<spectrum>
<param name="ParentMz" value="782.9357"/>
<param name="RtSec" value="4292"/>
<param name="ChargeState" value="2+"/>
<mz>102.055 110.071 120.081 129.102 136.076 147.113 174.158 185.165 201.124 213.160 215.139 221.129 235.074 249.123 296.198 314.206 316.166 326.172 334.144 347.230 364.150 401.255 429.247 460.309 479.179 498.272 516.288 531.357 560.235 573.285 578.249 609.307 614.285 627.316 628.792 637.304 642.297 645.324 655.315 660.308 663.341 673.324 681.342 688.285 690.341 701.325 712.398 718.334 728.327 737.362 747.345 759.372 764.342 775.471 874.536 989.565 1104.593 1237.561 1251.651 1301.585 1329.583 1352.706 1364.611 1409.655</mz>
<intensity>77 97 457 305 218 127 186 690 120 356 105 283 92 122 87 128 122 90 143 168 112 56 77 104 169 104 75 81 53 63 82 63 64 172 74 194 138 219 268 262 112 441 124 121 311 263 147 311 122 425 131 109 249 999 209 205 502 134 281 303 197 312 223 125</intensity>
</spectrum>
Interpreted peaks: 120.081: imm F | 129.102: y1-H2O | 147.113: y1 | 185.165: a2 | 201.124: internal-VT | 213.160: b2 | 221.129: internal-TF-CO | 249.123: internal-TF | 296.198: b3-H2O | 314.206: b3 | 316.166: internal-PFA | 347.230: y3 | 364.150: internal-TFD | 429.247: internal-PFAI | 460.309: y4 | 479.179: internal-TFDD | 531.357: y5 | 673.324: b6-H2O | 775.471: y7 | 874.536: y8 | 989.565: y9 | 1104.593: y10 | 1251.651: y11 | 1352.706: y12
Potential peptides: {"LVTFDDVPFAISLK": "near certain"}
Mods: none
Elemental formula: C75H117N15O21
Calculated mass: 1563.8548 Da
Error: +1.3 ppm
Matched intensity: 51%
Bond coverage: 10 of 13
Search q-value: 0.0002

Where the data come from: Proteolytic enzyme: trypsin.